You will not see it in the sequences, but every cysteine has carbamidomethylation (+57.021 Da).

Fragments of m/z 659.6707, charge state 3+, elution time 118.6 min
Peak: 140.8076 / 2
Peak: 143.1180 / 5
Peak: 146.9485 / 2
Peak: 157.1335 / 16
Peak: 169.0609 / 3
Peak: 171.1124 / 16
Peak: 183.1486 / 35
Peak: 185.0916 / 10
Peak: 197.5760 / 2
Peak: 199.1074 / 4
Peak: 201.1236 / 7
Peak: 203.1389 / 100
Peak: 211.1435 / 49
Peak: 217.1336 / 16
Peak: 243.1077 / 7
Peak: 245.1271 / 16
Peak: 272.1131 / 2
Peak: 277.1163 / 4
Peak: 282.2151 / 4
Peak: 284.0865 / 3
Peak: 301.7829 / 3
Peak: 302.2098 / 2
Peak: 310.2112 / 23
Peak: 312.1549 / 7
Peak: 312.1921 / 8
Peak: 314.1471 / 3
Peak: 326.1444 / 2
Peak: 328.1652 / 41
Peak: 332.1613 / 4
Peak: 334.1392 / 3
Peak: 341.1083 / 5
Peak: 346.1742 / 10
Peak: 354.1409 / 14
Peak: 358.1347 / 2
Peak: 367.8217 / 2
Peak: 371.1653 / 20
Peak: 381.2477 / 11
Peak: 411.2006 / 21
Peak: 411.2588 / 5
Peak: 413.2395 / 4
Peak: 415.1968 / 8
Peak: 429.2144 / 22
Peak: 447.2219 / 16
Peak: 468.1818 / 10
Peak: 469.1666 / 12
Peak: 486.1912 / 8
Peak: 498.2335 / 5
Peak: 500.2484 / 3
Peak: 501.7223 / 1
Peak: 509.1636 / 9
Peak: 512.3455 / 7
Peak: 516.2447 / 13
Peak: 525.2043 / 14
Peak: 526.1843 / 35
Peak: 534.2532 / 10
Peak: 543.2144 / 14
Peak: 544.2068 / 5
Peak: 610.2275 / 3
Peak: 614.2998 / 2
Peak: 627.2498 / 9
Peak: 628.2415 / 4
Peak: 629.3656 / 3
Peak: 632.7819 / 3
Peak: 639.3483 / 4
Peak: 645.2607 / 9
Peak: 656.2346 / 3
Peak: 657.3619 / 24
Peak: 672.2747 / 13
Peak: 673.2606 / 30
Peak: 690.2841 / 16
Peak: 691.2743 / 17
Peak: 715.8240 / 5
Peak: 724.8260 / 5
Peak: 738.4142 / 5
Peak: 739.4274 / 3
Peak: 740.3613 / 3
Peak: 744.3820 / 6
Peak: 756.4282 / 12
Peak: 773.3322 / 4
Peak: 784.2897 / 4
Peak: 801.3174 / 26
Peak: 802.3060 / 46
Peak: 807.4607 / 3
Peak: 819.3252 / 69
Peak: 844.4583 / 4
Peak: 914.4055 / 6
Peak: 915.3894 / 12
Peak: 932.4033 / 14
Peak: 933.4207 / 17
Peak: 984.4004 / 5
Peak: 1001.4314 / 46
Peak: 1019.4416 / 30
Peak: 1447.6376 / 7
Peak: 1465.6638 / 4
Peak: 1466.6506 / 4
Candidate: QGGQDGFEISPFTTPLVAL
How sure: very high
Modified residues: none
Bond coverage: 11 of 18
From protein: BTB domain-containing protein (SMACR_07310, A0A8S8ZHR1)
Location: 26-44
Taxon: Sordaria macrospora
Peptide ends: one end was not made by the enzyme
Assignments: 203.1389 (y2+ +AL) | 302.2098 (y3+ +V) | 512.3455 (y5+ +PL) | 243.1077 (b3+ +QGG) | 371.1653 (b4+ +Q) | 486.1912 (b5+ +D) | 543.2144 (b6+ +G) | 690.2841 (b7+ +F) | 819.3252 (b8+ +E) | 932.4033 (b9+ +I) | 1019.4416 (b10+ +S) | 1465.6638 (b14+) | 169.0609 (b2-NH3+) | 354.1409 (b4-NH3+) | 468.1818 (b5-H2O+) | 469.1666 (b5-NH3+) | 525.2043 (b6-H2O+) | 526.1843 (b6-NH3+) | 672.2747 (b7-H2O+) | 673.2606 (b7-NH3+) | 801.3174 (b8-H2O+) | 802.3060 (b8-NH3+) | 914.4055 (b9-H2O+) | 915.3894 (b9-NH3+) | 1001.4314 (b10-H2O+) | 1447.6376 (b14-H2O+) | 143.1180 (int(VA-CO)) | 171.1124 (int(VA)) | 183.1486 (int(PL-CO)) | 185.0916 (int(SP)) | 199.1074 (int(TP)) | 201.1236 (int(IS)) | 211.1435 (int(PL)) | 217.1336 (int(PF-CO)) | 245.1271 (int(PF)) | 277.1163 (int(FE)) | 310.2112 (int(PLV)) | 312.1921 (int(TPL)) | 314.1471 (int(SPF-H2O)) | 328.1652 (int(PFT-H2O)) | 332.1613 (int(SPF)) | 334.1392 (int(GFE)) | 346.1742 (int(PFT)) | 358.1347 (int(GGQD)) | 381.2477 (int(PLVA)) | 411.2588 (int(TPLV)) | 413.2395 (int(TTPL)) | 447.2219 (int(GFEI)) | 657.3619 (int(PFTTPL))

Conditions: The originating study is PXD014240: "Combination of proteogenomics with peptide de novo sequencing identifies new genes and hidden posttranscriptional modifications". In terms of species, the sample is from Sordaria macrospora. Digestion of the proteins employed trypsin.